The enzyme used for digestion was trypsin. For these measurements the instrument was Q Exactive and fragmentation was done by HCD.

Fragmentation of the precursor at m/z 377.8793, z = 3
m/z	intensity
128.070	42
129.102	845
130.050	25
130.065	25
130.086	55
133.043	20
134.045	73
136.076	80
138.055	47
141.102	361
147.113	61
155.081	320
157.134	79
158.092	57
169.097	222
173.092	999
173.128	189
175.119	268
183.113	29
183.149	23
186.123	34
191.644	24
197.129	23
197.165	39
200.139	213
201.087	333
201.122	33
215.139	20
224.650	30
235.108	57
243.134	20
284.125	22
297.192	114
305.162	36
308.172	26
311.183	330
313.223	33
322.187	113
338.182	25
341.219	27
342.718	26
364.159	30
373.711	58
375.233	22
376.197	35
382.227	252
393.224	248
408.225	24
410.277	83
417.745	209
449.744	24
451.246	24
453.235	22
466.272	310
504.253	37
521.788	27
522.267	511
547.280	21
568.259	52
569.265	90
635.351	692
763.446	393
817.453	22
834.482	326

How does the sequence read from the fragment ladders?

Precursor: m/z 377.8793; charge: 3+; neutral mass: 1130.616 Da.

Starting from water plus a proton (19.018), the y series reads from the C-terminus:
y1 175.119: +156.101 = R
y2 322.187: +147.068 = F
y3 393.224: +71.037 = A
y4 522.267: +129.043 = E
y5 635.351: +113.084 = L/I
y6 763.446: +128.095 = K
y7 834.482: +71.036 = A
Spacing between the final y ion and MH+: 297.14 = a gap (residues unknown)

So far the sequence reads (297.14 Da)AKLEAFR, with masses in place of the unread parts. Read L as L or I.

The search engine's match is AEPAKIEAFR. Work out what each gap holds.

297.14: AEP, 297.132 by calculation
Peptide mass: 1130.608 Da (calculated).

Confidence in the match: high
Ion assignments: 141.10 internal PA-CO, 158.09 y1-NH3, 169.10 internal PA, 173.09 a2, 175.12 y1, 200.14 internal AK, 201.09 b2, 215.14 internal IE-CO, 243.13 internal IE, 297.19 internal PAK, 305.16 y2-NH3, 311.18 y8³⁺, 313.22 internal AKI, 322.19 y2, 373.71 y6-NH3²⁺, 376.20 y3-NH3, 382.23 y6²⁺, 393.22 y3, 410.28 internal PAKI, 417.75 y7²⁺, 466.27 y8²⁺, 504.25 y4-H2O, 521.79 y9-H2O²⁺, 522.27 y4, 635.35 y5, 763.45 y6, 817.45 y7-NH3, 834.48 y7